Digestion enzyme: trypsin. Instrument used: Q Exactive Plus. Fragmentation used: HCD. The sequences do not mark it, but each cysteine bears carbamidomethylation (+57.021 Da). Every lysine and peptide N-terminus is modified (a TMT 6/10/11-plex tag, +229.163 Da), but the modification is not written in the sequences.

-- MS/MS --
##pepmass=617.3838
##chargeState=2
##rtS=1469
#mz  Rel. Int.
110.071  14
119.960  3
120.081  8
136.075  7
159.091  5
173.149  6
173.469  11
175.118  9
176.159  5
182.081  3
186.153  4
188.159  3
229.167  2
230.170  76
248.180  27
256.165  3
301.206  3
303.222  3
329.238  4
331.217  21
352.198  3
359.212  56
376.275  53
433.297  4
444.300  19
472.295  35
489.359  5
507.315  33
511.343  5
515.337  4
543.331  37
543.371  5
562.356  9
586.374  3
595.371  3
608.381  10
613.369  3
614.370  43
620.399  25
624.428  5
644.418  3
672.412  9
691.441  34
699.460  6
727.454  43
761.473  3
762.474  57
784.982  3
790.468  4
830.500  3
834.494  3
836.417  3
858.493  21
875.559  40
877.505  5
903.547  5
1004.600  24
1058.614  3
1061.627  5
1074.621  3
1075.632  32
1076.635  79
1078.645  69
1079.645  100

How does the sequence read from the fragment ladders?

Neutral precursor mass: 1232.753 Da, from m/z 617.3838 at charge 2+.

Here is the y series, read from the C-terminus and starting from water plus a proton (19.018):
y1 376.275: +357.257 = K(+229.16)
y2 507.315: +131.040 = M
y3 620.399: +113.084 = L/I
y4 691.441: +71.042 = A
y5 762.474: +71.033 = A
y6 875.559: +113.085 = L/I
Intact peptide (MH+) less the final y ion: 358.20 = E with the terminal +229.16

b series read N-terminus first; origin at a proton (1.007):
b1 359.212: +358.205 = E with the terminal +229.16
b2 472.295: +113.083 = L/I
b3 543.331: +71.036 = A
b4 614.370: +71.039 = A
b5 727.454: +113.084 = L/I
b6 858.493: +131.039 = M
Difference between MH+ less water and the last b ion: 357.26 = K(+229.16)

Answer: the peptide is EIAALMK, with calculated mass 1232.757 Da. These steps cannot tell L from I.

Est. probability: 0.99
Interpreted peaks: 230.17: whole tag; 762.47: y5+; 359.21: b1+; 376.28: y1+; 727.45: b5+; 614.37: b4+; 875.56: y6+; 543.33: b3+; 472.30: b2+; 691.44: y4+; 507.32: y2+; 620.40: y3+; 858.49: b6+; 331.22: a1+; 444.30: a2+; 608.38: precursor-H2O++; 699.46: a5+; 515.34: a3+; 586.37: a4+; 830.50: a6+; 256.17: internal-IAA